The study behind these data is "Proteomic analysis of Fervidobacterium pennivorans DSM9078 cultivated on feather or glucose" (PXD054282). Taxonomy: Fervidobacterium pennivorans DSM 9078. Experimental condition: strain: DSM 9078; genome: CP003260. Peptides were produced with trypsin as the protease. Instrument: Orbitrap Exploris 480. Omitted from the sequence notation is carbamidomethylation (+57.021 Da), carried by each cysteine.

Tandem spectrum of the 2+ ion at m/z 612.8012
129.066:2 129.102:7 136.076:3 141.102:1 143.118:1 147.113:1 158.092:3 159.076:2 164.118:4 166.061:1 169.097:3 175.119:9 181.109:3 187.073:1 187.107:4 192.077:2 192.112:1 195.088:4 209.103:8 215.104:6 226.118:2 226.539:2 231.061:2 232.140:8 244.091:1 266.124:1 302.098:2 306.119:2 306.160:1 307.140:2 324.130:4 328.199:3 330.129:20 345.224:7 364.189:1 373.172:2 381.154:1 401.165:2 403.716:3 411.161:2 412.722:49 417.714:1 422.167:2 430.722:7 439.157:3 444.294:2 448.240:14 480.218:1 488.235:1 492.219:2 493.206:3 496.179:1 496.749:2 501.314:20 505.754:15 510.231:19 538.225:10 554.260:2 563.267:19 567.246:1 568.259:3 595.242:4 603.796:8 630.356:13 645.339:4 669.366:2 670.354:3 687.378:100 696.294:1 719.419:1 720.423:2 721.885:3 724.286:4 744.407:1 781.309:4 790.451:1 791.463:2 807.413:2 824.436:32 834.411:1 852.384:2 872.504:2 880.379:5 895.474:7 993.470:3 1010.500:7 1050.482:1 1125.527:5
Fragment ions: y1 at 175.12 | y2 at 232.14 | y3 at 345.22 | y4 at 444.29 | y5 at 501.31 | y6 at 630.36 | y7 at 687.38 | y8 at 824.44 | y8++ at 412.72 | y9 at 895.47 | y9++ at 448.24 | y10 at 1010.50 | y10++ at 505.75 | y11 at 1125.53 | y11++ at 563.27 | b2 at 215.10 | b3 at 330.13 | b4 at 401.17 | b5 at 538.23 | b6 at 595.24 | b7 at 724.29 | b8 at 781.31 | b9 at 880.38 | b10 at 993.47 | b11 at 1050.48 | y1-NH3 at 158.09 | y3-NH3 at 328.20 | y7-H2O at 669.37 | y7-NH3 at 670.35 | y8-NH3 at 807.41 | y8-H2O++ at 403.72 | y10-H2O++ at 496.75 | y11-H2O++ at 554.26 | b10-H2O++ at 488.24 | a2 at 187.11 | a4 at 373.17 | a5 at 510.23 | a7 at 696.29 | a9 at 852.38 | precursor-H2O++ at 603.80 | int(DA-CO) at 159.08 | int(AH-CO) at 181.11 | int(DA) at 187.07 | int(HG) at 195.09 | int(AH) at 209.10 | int(DD) at 231.06 | int(GEG) at 244.09 | int(AHG) at 266.12 | int(DDA) at 302.10 | int(DAH) at 324.13 | int(DAHG) at 381.15 | int(DDAH) at 439.16
Call: VDDAHGEGVLGR
Estimated probability: 0.99
Alternative assignments: n/a
Mods: none; Calculated monoisotopic mass: 1223.5895 Da; Mass error: -1.3 ppm; Bonds covered: 11 of 11; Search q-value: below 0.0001; From protein: 8-amino-7-ketopelargonate synthase (Ferpe_1636, H9UDV1); Observed mass: 1223.588 Da